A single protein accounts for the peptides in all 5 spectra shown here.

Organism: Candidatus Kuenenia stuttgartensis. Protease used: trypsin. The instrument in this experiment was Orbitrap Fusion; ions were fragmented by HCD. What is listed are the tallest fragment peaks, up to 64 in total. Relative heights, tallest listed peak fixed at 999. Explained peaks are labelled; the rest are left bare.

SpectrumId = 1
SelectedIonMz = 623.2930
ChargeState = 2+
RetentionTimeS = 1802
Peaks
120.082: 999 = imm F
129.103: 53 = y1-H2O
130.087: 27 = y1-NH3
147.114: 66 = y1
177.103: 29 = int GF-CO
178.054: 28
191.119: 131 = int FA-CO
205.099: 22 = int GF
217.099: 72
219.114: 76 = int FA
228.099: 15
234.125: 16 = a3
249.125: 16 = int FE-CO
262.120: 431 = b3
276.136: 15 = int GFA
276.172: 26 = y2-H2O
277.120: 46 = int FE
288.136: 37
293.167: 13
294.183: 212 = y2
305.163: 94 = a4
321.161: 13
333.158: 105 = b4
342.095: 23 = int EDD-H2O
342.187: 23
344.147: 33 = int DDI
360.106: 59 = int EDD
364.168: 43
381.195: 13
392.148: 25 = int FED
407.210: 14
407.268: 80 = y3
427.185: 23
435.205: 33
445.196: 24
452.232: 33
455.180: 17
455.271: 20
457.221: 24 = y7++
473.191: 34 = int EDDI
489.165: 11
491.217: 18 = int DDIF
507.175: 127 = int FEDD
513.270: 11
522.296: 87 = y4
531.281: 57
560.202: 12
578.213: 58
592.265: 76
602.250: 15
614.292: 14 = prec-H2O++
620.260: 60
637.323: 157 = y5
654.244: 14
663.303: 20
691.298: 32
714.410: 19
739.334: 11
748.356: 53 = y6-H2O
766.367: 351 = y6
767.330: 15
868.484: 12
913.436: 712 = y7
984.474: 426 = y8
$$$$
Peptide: GGFAFEDDIFK, 99%

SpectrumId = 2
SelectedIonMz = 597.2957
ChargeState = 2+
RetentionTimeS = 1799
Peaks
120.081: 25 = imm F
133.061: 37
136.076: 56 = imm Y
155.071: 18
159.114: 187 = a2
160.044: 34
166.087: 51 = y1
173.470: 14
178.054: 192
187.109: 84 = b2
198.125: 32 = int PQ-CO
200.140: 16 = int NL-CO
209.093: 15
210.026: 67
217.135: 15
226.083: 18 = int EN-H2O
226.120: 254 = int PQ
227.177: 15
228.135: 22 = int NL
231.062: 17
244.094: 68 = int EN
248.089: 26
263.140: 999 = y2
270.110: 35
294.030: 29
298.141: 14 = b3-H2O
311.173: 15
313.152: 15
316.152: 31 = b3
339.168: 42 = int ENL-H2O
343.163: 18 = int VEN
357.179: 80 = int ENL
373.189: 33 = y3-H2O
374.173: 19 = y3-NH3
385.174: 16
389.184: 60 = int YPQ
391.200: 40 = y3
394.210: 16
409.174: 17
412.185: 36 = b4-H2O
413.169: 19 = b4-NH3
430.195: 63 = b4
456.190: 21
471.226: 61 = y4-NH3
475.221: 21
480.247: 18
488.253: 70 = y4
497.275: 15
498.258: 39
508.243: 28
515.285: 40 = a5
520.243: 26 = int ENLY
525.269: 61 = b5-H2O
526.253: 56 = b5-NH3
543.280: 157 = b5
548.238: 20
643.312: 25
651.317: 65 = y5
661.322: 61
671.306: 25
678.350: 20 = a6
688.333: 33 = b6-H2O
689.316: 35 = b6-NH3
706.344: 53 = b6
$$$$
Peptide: SVENLYPQPF, 99%

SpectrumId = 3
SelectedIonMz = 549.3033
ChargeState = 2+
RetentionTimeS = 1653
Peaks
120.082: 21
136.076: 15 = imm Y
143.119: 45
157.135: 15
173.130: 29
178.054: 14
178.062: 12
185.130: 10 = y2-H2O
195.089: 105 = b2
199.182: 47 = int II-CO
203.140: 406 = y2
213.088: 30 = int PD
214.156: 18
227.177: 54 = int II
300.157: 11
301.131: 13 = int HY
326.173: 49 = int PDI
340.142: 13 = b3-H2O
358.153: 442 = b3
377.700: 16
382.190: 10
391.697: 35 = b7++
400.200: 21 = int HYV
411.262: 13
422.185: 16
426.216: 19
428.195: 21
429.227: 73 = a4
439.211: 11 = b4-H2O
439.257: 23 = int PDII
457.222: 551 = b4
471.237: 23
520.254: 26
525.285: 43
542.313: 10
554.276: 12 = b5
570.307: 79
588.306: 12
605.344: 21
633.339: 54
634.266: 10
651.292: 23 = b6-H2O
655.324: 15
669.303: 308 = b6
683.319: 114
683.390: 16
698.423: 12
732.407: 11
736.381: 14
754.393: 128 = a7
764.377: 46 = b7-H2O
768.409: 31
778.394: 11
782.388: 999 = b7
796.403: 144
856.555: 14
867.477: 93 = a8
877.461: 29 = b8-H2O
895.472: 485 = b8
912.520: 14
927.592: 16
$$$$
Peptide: GHYVPDIILA, 99%

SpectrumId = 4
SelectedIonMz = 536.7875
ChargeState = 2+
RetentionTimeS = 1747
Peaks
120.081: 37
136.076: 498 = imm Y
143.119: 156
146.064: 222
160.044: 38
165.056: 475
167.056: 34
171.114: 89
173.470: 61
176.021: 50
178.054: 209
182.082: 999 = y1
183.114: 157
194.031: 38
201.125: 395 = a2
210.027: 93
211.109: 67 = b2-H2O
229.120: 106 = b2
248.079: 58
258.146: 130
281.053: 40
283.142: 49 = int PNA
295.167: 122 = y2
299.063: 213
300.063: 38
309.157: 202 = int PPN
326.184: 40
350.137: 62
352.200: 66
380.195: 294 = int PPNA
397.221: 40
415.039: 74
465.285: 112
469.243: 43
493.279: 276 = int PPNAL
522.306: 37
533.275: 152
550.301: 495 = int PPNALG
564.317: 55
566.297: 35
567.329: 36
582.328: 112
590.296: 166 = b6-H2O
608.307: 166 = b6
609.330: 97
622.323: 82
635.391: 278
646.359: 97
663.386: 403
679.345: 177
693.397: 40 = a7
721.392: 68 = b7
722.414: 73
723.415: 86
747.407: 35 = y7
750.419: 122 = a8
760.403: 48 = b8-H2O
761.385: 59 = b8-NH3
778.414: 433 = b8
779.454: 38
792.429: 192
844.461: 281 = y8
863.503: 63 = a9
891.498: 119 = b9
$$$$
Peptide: EVPPNALGLY, 99%

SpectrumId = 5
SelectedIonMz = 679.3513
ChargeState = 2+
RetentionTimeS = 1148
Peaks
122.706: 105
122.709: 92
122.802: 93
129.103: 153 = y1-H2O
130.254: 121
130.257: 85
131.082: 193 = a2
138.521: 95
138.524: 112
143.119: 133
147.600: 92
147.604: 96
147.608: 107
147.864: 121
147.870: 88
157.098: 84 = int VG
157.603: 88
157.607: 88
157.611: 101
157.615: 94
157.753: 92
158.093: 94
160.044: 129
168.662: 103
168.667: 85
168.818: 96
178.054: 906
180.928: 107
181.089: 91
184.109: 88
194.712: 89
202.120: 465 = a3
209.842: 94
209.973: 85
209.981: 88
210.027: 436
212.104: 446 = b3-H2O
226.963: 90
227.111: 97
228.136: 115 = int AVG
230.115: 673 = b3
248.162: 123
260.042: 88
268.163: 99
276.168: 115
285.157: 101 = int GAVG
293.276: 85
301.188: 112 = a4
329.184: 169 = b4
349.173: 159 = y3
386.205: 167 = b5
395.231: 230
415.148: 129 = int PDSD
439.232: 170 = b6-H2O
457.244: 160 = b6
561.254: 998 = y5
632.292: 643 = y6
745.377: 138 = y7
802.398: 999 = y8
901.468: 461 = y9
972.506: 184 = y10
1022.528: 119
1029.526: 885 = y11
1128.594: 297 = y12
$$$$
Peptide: GTAVGAVGIAPDSDK, 99%

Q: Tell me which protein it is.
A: Glutamate synthase (NADPH) large chain (KsCSTR_24380, Q1Q3W5, Kuenenia stuttgartiensis).

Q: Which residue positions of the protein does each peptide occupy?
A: SVENLYPQPF (49-58), GTAVGAVGIAPDSDK (80-94), GHYVPDIILA (368-377), GGFAFEDDIFK (378-388), EVPPNALGLY (456-465).

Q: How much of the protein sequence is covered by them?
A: 56 of the 579 residues, or 10%.